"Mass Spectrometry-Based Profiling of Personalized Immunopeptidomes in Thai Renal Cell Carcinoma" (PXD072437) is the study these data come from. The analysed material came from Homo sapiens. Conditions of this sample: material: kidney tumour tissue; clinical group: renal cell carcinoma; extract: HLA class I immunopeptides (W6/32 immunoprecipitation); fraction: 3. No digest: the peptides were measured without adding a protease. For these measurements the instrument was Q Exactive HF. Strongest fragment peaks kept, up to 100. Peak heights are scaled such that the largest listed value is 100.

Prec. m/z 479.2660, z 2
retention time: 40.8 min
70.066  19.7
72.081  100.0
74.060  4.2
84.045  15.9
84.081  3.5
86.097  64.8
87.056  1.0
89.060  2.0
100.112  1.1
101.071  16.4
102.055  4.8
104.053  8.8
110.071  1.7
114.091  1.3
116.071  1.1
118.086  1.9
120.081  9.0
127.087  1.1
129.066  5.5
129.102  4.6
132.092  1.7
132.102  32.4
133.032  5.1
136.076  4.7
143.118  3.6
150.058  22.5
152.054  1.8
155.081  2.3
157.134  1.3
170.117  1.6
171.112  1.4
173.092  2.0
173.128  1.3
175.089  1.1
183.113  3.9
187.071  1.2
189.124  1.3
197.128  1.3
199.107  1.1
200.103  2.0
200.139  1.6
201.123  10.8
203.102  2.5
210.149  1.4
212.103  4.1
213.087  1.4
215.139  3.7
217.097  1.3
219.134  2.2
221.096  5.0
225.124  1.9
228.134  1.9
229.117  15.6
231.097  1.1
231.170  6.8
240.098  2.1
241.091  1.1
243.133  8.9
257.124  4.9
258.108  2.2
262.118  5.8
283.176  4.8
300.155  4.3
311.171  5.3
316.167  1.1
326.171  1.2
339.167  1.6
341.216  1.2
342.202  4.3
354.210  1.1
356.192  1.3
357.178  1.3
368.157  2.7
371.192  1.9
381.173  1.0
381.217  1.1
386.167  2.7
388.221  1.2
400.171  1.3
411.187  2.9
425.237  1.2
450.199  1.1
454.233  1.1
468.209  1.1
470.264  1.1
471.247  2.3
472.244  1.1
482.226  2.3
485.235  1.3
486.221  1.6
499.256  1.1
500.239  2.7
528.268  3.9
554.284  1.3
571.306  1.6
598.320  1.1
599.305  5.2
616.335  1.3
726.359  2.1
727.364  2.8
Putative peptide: VELEGAQVL, 0.99
Elemental formula: C42H72N10O15; Theoretical neutral mass: 956.5179 Da; Explained intensity: 64%; From protein: Myomegalin (PDE4DIP, Q5VU43); Residues: 905-913; Observed mass: 956.517 Da; Residues the ladder does not order: V1-E2
Interpreted peaks: immonium V at 72.081, immonium E-18 at 84.045, immonium L/I at 86.097, immonium Q at 101.071, immonium E at 102.055, y1-18 at 114.091, int. GA at 129.066, y1 at 132.102, int. EG at 187.071, int. AQ at 200.103, int. QV-28 at 200.139, a2 at 201.123, int. EL-28 at 215.139, int. EL-18 at 225.124, int. QV at 228.134, b2 at 229.117, y2 at 231.170, int. EGA-18 at 240.098, int. EL at 243.133, int. GAQ at 257.124, int. EGA at 258.108, int. LEG at 300.155, y3-18 at 341.216, b3 at 342.202, int. GAQV at 356.192, int. LEGA at 371.192, int. EGAQ at 386.167, parent-18^2 at 470.264, b4 at 471.247, b5 at 528.268, a6 at 571.306, y6-18 at 598.320, b6 at 599.305, y6 at 616.335, b7 at 727.364